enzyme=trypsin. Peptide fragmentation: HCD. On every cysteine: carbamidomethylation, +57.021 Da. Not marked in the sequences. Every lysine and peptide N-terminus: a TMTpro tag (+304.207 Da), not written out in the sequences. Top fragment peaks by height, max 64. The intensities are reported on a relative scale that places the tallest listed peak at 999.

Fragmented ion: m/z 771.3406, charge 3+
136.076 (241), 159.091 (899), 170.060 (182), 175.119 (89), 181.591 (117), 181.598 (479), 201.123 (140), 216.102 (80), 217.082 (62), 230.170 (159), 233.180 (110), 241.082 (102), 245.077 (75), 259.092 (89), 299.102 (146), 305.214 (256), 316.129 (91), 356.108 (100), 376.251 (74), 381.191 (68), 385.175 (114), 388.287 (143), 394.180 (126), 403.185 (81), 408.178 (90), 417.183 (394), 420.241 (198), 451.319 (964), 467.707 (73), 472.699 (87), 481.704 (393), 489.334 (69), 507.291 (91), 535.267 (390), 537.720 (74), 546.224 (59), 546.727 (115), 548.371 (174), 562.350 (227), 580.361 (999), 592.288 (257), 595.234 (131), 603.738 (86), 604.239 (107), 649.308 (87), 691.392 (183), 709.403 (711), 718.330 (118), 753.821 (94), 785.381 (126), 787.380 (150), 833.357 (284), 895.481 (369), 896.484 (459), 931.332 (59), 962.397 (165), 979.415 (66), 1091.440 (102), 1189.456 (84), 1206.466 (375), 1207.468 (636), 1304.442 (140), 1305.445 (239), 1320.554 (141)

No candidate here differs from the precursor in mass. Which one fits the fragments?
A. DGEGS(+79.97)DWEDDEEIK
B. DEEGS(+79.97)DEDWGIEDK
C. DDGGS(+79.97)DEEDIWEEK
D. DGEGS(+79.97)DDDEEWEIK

The answer is C. In terms of matched b and y ions, the counts are 2 for A, 2 for B, 10 for C and 3 for D.

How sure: near certain, 99%
Peaks accounted for: immonium W at 159.091, internal DE-CO at 217.082, internal EE-H2O at 241.082, internal DE at 245.077, internal EE at 259.092, tag ion at 305.214, internal WE at 316.129, b1 at 420.241, y1 at 451.319, b2 at 535.267, y2-H2O at 562.350, y2 at 580.361, b3 at 592.288, b4 at 649.308, y3-H2O at 691.392, y3 at 709.403, b5-H3PO4 at 718.330, b6-H3PO4 at 833.357, y4 at 895.481, b6 at 931.332, b7-H3PO4 at 962.397, b8-H3PO4 at 1091.440, b9-H3PO4 at 1206.466, b9 at 1304.442